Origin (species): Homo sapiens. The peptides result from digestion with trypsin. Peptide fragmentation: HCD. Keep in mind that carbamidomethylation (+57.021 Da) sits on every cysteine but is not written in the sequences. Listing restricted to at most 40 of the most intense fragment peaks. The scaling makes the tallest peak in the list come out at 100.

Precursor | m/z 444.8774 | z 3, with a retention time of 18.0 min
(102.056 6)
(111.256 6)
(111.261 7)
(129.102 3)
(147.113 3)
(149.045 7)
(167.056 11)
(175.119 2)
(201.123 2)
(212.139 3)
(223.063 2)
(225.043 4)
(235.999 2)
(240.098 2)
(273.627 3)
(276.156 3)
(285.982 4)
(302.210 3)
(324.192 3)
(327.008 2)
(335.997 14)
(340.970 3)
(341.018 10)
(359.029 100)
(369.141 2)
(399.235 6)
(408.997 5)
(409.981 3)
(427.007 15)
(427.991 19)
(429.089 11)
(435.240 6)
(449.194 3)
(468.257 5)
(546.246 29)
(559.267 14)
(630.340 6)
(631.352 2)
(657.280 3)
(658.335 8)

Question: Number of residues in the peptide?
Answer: Its length is 10 residues.

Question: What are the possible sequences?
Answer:
1. RLECVEPNCR	0.99

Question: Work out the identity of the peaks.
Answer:
E immonium: 102.056
y1: 175.119
y4++: 273.627
b3: 399.235
y3: 449.194
y4: 546.246
b4: 559.267
a5: 630.340
y5-H2O: 657.280
b5: 658.335

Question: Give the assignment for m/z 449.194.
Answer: Peak m/z 449.194 -> y3: the last 3 residues (NCR), charge 1+.

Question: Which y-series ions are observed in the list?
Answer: y1, y3 and y4.